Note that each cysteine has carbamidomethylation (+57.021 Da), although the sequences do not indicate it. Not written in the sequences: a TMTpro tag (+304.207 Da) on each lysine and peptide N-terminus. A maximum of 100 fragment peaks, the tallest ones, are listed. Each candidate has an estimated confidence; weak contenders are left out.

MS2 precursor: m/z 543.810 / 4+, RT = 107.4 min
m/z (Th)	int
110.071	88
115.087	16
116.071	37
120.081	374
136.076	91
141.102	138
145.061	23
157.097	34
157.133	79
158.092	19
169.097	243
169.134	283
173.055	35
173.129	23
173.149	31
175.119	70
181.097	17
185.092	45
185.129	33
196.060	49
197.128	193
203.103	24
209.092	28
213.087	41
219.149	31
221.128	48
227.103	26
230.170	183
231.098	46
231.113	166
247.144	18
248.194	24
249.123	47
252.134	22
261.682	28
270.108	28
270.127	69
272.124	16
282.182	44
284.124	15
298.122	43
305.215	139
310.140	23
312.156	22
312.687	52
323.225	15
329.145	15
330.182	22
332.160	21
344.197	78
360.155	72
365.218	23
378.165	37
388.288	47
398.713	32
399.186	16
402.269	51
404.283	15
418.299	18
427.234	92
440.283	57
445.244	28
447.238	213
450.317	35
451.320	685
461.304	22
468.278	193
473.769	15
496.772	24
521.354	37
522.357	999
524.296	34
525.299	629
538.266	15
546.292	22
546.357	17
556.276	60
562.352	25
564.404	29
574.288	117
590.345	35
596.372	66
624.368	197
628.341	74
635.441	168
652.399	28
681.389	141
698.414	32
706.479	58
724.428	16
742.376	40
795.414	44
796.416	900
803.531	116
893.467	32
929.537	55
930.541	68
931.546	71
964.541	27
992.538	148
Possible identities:
#1 YGVGDPVFTEPAIAK [99%]
Formula: C89[13C]14H160N18[15N]4O28
Calculated mass: 2171.2124 Da
Bond coverage: 12 of 14
From protein: Titin (TTN, Q8WZ42)
Protein positions: 20395-20409
Neutral mass: 2171.211 Da
Order taken from the database: F8-E10
Fragment ions: {"y1": 451.320, "y2": 522.357, "y2^2": 261.682, "y3": 635.441, "y4": 706.479, "y5": 803.531, "y5^2": 402.269, "b1": 468.278, "b2": 525.299, "b3": 624.368, "b4": 681.389, "b5": 796.416, "b6": 893.467, "b7": 992.538, "a1": 440.283, "a3": 596.372, "a7": 964.541, "internal-PA-CO": 141.102, "internal-GD-CO": 145.061, "internal-GV": 157.097, "internal-AI-CO": 157.133, "internal-PA": 169.097, "internal-PV-CO": 169.134, "internal-GD": 173.055, "internal-DP-CO": 185.092, "internal-AI": 185.129, "internal-PV": 197.128, "internal-TE-CO": 203.103, "internal-EP-H2O": 209.092, "internal-DP": 213.087, "internal-VF-CO": 219.149, "internal-FT-CO": 221.128, "internal-EP": 227.103, "internal-TE": 231.098, "internal-FT-H2O": 231.113, "internal-VF": 247.144, "internal-FT": 249.123, "internal-GDP": 270.108, "internal-VGD": 272.124, "internal-PAI": 282.182, "internal-DPV": 312.156, "internal-GVGD": 329.145, "internal-PVF": 344.197, "internal-FTE-H2O": 360.155, "internal-FTE": 378.165, "internal-TEPA": 399.186, "internal-PVFT": 445.244, "internal-PVFTE": 574.288, "imm(F)": 120.081, "imm(Y)": 136.076, "whole tag": 305.215}

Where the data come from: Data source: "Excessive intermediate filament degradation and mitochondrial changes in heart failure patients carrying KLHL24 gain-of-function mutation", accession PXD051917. In terms of species, the sample is from Homo sapiens. The enzyme used for digestion was trypsin. Which instrument and fragmentation? Orbitrap Exploris 480 and HCD.